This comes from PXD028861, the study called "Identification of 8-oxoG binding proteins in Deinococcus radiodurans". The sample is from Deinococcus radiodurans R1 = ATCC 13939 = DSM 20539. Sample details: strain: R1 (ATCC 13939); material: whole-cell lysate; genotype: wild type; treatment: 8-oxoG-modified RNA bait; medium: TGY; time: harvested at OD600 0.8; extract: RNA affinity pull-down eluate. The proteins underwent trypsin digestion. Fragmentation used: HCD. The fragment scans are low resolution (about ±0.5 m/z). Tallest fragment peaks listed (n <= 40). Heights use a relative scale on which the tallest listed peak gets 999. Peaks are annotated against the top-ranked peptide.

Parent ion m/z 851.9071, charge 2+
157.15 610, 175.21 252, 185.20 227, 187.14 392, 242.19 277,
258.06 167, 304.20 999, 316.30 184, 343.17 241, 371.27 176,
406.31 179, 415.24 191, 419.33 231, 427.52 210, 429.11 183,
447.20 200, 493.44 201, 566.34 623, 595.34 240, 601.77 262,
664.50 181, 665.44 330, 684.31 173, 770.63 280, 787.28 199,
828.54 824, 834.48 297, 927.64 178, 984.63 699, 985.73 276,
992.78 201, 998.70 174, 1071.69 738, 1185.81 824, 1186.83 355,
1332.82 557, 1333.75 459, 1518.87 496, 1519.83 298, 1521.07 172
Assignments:
304.20 y2
828.54 y6
1185.81 y10
1071.69 y9
984.63 y8
566.34 y4
157.15 a2 or y1-H2O
1332.82 y11
1518.87 y13
1333.75 y11 13C
1186.83 y10 13C
665.44 y5
1519.83 y13 13C
242.19 b3
985.73 y8 13C
175.21 y1
419.33 y3
185.20 b2
927.64 y7
371.27 b4
Rank 1: AIGEFNSGVYVFDER (prob. 0.99)
Modifications: none; Molecular formula: C77H111N19O25; Precursor error: -0.1 ppm; Explained intensity: 69%; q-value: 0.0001; Source protein: Bifunctional protein GlmU (glmU, Q9RW61); Residues: 170-184; Neutral mass: 1701.800 Da; Order not fixed by the main ion series: A1-I2